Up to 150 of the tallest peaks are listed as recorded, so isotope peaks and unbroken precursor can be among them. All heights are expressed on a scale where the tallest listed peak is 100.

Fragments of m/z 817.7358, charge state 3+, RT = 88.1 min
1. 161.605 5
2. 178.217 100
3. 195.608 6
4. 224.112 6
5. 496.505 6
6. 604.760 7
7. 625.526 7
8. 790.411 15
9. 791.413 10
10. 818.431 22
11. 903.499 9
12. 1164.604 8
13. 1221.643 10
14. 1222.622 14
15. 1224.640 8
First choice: GNDQSVSSVNK[GG]GNFLELLEMR (confidence 60%)
What each peak is: 790.411: y6; 903.499: y7; 1164.604: y9; 1221.643: y10; 791.413: y6 isotope

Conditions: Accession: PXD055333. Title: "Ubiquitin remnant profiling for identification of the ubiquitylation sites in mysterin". The sample is from Homo sapiens. The sample: strain: HEK293T; material: cells; extract: K-ε-GG ubiquitin remnant peptide enrichment. The sample was digested using trypsin. Fragmentation by HCD; spectra measured on Orbitrap Fusion Lumos.